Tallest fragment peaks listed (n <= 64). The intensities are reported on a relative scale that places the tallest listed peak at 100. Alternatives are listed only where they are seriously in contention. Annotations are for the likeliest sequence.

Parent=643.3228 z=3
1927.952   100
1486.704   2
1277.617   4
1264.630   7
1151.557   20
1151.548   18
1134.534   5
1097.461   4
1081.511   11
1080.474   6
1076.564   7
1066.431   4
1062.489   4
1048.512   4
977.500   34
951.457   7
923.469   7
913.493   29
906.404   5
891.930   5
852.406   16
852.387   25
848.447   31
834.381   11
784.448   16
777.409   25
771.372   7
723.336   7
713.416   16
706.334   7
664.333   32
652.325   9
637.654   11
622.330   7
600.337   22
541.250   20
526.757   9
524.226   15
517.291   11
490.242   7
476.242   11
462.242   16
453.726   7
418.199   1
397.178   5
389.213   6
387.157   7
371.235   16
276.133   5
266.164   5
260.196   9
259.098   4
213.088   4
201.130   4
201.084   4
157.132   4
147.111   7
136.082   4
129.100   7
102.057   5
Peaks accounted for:
- y1 +K, 147.111
- y2 +L, 260.196
- y4 +EQ, 517.291
- y5 +M[Oxidation], 664.333
- y6 +I, 777.409
- y6 2+, 389.213
- y7 +A, 848.447
- y8 +E, 977.500
- y9 +V, 1076.564
- b4, 387.157
- b5 +H, 524.226
- b6 +K, 652.325
- b8 +AE, 852.387
- b9 +V, 951.457
- b9 2+, 476.242
- b11 +EA, 1151.548
- b12 +I, 1264.630
- b13 2+ +M[Oxidation], 706.334
- y3-NH3, 371.235
- y5-CH4SO, 600.337
- y6-CH4SO, 713.416
- y8-CH4SO, 913.493
- b8-H2O, 834.381
- b10-H2O, 1062.489
- b11-NH3, 1134.534
- a9, 923.469
- parent-NH3 3+, 637.654
- parent, 1927.952
Assignment: SGNQHKAEVEAIM[Oxidation]EQLK
Assignment confidence: confident, 99%
Modified residues: oxidation on M13; Formula: C80H134N24O29S; Monoisotopic mass: 1926.9469 Da; Error: -0.2 ppm; Backbone bonds with an ion: 11 of 16; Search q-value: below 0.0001; Observed mass: 1926.947 Da; Order not fixed by the main ion series: S1-Q4, A7-E8, E14-Q15

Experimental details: This sample is of Sus scrofa domesticus origin. The sample was digested using trypsin. Analysis was carried out on TripleTOF 5600.